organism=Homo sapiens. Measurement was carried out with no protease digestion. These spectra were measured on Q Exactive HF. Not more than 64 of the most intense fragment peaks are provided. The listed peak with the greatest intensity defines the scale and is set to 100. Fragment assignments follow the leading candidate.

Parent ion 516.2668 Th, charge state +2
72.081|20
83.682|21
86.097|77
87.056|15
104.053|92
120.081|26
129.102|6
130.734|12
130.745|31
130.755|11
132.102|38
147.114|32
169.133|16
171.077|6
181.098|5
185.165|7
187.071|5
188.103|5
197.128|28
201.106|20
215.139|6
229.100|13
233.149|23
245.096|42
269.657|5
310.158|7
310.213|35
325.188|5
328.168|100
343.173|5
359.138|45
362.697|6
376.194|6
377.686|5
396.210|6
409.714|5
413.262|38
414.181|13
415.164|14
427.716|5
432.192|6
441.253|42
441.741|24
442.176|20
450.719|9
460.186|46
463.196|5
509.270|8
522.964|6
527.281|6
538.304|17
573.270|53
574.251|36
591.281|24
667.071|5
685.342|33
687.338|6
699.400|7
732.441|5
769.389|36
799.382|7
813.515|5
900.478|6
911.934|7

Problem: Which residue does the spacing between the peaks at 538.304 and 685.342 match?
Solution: The gap is 147.038, which matches methionine (M) with oxidation, residue mass 147.035.

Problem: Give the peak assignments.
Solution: y1 +I at 132.102; y2 +T at 233.149; y5 +PM[Oxidation]N at 591.281; y8 +PVI at 900.478; b2 +MP at 229.100; b3 +V at 328.168; b4 +I at 441.253; b5 +P at 538.304; b6 +M[Oxidation] at 685.342; b7 +N at 799.382; y2-H2O at 215.139; y5-CH4SO at 527.281; y5-H2O at 573.270; y5-NH3 at 574.251; y6-NH3 at 687.338; b3-H2O at 310.158; a2 at 201.106; PV-CO internal at 169.133; PV internal at 197.128; PM[Oxidation] internal at 245.096; PVI internal at 310.213; PM[Oxidation]N internal at 359.138; PM[Oxidation]NT internal at 460.186; Imm-V at 72.081; Imm-L/I at 86.097; Imm-N at 87.056; Imm-M at 104.053

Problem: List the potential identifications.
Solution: MPVIPM[Oxidation]NTI (prob. 0.99)

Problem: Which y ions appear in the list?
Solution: y1, y2, y5 and y8.

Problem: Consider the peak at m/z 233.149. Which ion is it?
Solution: The peak at m/z 233.149 comes from y2, that is, the last 2 residues (TI), charge 1+.

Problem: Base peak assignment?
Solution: The peak at m/z 328.168 is the ion b3, which here means the first 3 residues (MPV), charge 1+.

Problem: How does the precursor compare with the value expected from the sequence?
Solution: By calculation the m/z is 516.2668, which means an error of -0.1 ppm.